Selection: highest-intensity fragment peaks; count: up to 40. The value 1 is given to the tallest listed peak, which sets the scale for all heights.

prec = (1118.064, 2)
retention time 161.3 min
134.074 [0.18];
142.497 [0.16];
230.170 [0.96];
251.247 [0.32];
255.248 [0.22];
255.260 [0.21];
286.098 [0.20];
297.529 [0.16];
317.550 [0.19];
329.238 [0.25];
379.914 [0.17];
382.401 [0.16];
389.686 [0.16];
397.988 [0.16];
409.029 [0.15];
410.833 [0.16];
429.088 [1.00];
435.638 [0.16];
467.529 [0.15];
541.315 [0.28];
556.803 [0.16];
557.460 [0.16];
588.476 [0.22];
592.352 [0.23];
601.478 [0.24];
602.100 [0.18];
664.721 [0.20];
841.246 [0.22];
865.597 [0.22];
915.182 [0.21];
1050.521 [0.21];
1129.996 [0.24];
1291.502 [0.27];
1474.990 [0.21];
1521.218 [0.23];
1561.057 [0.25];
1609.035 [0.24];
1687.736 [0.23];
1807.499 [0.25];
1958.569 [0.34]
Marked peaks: y3 = 592.35; b1 = 329.24; b3 = 541.32; intact tag = 230.17
What it could be:
#1 (tmt)-VPDPYSWLEDPDSEK(tmt): 0.60

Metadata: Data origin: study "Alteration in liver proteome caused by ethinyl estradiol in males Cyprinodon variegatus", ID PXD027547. The sample was taken from Cyprinodon variegatus. Recorded for this sample: run type: fraction series; material: liver; sex: male; TMT mix: 5 ethinyl estradiol 100 ng/L pools and 5 solvent control (DMSO) pools; time: 7 days exposure. Digestion protease: trypsin. Source instrument: LTQ Orbitrap Elite.